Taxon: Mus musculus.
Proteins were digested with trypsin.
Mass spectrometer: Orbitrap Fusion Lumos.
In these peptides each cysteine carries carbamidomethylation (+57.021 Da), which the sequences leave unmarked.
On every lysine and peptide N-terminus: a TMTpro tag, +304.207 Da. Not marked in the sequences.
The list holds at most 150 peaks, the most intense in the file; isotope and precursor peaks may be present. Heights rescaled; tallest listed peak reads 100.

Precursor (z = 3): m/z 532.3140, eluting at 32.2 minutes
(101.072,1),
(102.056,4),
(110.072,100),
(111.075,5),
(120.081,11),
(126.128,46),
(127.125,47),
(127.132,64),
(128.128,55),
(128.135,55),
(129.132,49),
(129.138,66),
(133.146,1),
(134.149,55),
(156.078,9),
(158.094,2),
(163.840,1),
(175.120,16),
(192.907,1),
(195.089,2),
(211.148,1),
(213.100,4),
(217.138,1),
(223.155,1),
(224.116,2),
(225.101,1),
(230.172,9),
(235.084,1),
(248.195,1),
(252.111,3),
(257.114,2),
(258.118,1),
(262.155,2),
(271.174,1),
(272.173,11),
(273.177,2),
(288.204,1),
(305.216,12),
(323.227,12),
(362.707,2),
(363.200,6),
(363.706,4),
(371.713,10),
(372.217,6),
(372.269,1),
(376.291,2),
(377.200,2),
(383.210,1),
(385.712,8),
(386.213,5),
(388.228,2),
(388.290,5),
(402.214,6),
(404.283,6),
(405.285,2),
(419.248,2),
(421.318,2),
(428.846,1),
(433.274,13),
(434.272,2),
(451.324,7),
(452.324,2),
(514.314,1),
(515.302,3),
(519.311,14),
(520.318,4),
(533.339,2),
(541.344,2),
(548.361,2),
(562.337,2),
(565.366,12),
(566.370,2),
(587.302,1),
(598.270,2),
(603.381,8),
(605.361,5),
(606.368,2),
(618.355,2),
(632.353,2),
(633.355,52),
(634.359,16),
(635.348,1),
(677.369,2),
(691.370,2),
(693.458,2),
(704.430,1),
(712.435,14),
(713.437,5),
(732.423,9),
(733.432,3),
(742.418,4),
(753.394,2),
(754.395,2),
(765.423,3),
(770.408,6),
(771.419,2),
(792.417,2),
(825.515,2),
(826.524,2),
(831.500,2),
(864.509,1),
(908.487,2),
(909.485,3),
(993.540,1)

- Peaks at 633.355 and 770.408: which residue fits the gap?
  For a gap of 137.053, the match is histidine (H), with residue mass 137.059.

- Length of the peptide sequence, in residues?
  A total of 8 residues.

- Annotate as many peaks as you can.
  451.324 y1 +K | 565.366 y2 +N | 712.435 y3 +F | 825.515 y4 +L | 404.283 b1 +V | 519.311 b2 +D | 633.355 b3 +N | 770.408 b4 +H | 385.712 b4^2 | 753.394 b4-NH3 | 377.200 b4-NH3^2 | 376.291 a1 | 605.361 a3 | 742.418 a4 | 224.116 internal NH-CO | 252.111 internal NH | 110.072 imm(H) | 120.081 imm(F) | 305.216 cleaved tag | 126.128 tag reporter | 127.125 tag reporter | 127.132 tag reporter | 128.128 tag reporter | 128.135 tag reporter | 129.132 tag reporter | 129.138 tag reporter | 133.146 tag reporter | 134.149 tag reporter | 111.075 imm(H) 13C | 386.213 b4^2 13C | 405.285 b1 13C | 452.324 y1 13C | 520.318 b2 13C | 566.370 y2 13C | 606.368 a3 13C | 634.359 b3 13C | 713.437 y3 13C | 754.395 b4-NH3 13C | 826.524 y4 13C

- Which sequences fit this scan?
  VDNHLFNK [very strong]